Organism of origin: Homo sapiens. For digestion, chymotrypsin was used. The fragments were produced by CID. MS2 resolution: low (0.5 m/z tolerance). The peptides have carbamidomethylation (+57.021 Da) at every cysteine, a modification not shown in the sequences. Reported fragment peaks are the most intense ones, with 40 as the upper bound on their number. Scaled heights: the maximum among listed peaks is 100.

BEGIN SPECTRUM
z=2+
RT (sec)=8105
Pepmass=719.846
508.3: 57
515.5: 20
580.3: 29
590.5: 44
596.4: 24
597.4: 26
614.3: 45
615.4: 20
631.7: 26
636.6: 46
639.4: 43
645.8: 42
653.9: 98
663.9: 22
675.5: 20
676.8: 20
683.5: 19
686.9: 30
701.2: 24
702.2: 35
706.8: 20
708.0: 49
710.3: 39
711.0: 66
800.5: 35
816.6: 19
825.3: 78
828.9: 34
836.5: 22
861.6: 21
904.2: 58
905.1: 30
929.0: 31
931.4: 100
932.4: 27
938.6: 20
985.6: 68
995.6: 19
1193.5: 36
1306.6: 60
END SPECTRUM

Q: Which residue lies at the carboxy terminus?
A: N (asparagine).

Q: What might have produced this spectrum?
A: TALASAVDAMDFIN (99%)

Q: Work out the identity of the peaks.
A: 931.4 (b10), 825.3 (y7), 711.0 (prec-H2O^2), 1306.6 (b13), 508.3 (y4), 614.3 (b7), 639.4 (y5), 710.3 (y6), 1193.5 (b12), 800.5 (b9), 932.4 (b10 M+1), 596.4 (b7-H2O), 615.4 (b7 M+1), 995.6 (y9)